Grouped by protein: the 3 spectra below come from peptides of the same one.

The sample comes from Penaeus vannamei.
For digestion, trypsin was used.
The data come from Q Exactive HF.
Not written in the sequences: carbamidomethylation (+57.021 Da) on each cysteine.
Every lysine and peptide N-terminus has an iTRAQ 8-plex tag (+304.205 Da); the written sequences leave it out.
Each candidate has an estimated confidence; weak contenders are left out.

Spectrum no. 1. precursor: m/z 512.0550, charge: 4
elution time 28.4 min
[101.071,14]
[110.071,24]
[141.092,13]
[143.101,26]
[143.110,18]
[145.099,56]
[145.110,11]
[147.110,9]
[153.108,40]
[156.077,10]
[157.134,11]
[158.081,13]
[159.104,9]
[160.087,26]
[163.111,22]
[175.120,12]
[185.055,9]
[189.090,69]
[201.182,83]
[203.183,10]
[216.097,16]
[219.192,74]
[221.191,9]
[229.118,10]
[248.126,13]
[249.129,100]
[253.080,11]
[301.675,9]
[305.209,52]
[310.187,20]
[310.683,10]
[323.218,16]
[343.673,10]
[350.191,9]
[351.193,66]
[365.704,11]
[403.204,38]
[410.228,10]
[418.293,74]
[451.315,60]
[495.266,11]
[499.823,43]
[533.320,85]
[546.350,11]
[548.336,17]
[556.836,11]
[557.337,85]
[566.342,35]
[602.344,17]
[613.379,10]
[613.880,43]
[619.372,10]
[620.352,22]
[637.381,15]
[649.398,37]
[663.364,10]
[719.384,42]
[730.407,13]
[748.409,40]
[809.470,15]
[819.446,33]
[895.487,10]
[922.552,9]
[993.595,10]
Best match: LDSQAIDKDK
Chance of being right: 0.99
Runners-up: none
Assignments: 101.071 is immonium Q | 305.209 is tag ion | 418.293 is b1 | 451.315 is y1 | 499.823 is y3++ | 533.320 is b2 | 548.336 is y2-H2O | 557.337 is y4++ | 566.342 is y2 | 602.344 is b3-H2O | 613.880 is y5++ | 620.352 is b3 | 649.398 is y6++ | 748.409 is b4 | 819.446 is b5

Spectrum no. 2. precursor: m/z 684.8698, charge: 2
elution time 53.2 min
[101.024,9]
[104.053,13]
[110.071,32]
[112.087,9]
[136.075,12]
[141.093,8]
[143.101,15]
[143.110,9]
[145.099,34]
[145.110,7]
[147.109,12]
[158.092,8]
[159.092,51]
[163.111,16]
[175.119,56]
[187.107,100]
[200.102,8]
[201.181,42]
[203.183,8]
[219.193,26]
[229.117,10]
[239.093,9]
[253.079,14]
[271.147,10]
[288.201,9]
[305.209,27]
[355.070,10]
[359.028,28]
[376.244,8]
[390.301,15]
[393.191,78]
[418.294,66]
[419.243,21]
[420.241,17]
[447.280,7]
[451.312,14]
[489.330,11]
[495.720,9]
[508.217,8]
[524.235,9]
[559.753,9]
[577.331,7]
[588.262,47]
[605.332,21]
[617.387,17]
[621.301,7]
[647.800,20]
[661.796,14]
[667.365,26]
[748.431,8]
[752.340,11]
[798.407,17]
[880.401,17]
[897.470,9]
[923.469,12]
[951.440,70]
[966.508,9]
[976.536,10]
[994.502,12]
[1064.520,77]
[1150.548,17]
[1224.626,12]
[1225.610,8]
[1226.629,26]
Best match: IAQMIDSMR
Chance of being right: 0.99
Runners-up: none
Assignments: 104.053 is immonium M | 112.087 is immonium R-NH3 | 158.092 is y1-NH3 | 175.119 is y1 | 305.209 is tag ion | 390.301 is a1 | 393.191 is y3 | 418.294 is b1 | 489.330 is b2 | 508.217 is y4 | 617.387 is b3 | 621.301 is y5 | 748.431 is b4 | 752.340 is y6 | 880.401 is y7 | 951.440 is y8 | 976.536 is b6

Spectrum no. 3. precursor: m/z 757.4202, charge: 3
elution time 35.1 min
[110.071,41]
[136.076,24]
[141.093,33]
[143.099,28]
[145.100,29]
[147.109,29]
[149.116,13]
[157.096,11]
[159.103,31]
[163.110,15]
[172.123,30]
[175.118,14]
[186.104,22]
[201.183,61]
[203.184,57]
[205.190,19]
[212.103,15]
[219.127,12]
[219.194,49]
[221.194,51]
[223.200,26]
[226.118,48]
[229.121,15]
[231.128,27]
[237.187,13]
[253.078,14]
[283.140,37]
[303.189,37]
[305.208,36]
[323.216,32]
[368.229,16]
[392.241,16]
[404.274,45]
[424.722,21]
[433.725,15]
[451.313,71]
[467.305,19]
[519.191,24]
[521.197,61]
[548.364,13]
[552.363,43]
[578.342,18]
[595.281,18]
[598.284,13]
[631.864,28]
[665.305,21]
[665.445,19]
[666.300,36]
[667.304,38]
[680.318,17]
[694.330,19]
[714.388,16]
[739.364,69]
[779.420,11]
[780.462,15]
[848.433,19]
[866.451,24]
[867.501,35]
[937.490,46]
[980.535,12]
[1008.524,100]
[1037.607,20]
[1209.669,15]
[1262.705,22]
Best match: SSVSNSAAPQGLSDLTK
Chance of being right: 0.99
Runners-up: none
Assignments: 283.140 is internal PQG | 305.208 is tag ion | 392.241 is b1 | 451.313 is y1 | 552.363 is y2 | 578.342 is b3 | 631.864 is y9++ | 665.445 is y3 | 779.420 is b5 | 780.462 is y4 | 848.433 is b6-H2O | 866.451 is b6 | 867.501 is y5 | 937.490 is b7 | 1008.524 is b8 | 1037.607 is y7 | 1262.705 is y9

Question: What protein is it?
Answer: Putative lingerer (C7M84_005957, A0A423TG79).

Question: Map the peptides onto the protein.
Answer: LDSQAIDKDK (40-49), IAQMIDSMR (67-75), SSVSNSAAPQGLSDLTK (681-697).

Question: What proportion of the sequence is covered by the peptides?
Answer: 36 of the 1247 residues, or 3%.